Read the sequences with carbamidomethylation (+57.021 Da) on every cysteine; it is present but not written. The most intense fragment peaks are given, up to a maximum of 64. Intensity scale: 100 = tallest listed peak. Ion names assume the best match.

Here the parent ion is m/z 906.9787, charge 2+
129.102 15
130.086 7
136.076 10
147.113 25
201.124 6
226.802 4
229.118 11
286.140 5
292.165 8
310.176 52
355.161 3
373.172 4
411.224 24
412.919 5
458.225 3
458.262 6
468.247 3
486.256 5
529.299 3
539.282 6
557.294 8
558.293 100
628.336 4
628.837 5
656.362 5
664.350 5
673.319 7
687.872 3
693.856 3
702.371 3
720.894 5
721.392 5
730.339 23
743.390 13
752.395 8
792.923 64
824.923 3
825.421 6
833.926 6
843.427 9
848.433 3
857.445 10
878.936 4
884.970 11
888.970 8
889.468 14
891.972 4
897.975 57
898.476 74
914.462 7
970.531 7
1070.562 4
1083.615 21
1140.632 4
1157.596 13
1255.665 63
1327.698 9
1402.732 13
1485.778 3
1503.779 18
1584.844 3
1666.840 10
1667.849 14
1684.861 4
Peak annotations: y1 at 147.113, y2 at 310.176, y3 at 411.224, y4 at 558.293, y5 at 673.319, y6 at 730.339, y7 at 843.427, y8 at 914.462, y9 at 1070.562, y10 at 1157.596, y11++ at 628.837, y12 at 1327.698, y12++ at 664.350, y13++ at 720.894, y15 at 1584.844, y15++ at 792.923, y16++ at 857.445, b2 at 229.118, b3 at 286.140, b4 at 373.172, b5 at 486.256, b6 at 557.294, b7 at 656.362, b8 at 743.390, b10 at 970.531, b11 at 1083.615, b12 at 1140.632, b13 at 1255.665, b13++ at 628.336, b14 at 1402.732, b15 at 1503.779, b15++ at 752.395, b16 at 1666.840, b16++ at 833.926, y1-H2O at 129.102, y1-NH3 at 130.086, y2-H2O at 292.165, y7-H2O at 825.421, y16-H2O++ at 848.433, b4-H2O at 355.161, b5-H2O at 468.247, b6-H2O at 539.282, b15-H2O at 1485.778, b16-H2O++ at 824.923, a2 at 201.124, a5 at 458.262, a6 at 529.299, precursor-H2O++ at 897.975, imm Y at 136.076, y13++ iso1 at 721.392, precursor-H2O++ iso1 at 898.476, b16 iso1 at 1667.849
Possible sequences:
  VEGSLAVSRALGDFTYK: 99%
Modifications: none | Mass error: +0.6 ppm | Bond coverage: 16 of 16 | Residues the ladder does not order: none

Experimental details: Experimental condition: run type: standard. Fragmentation = HCD. Source: synthetic peptides.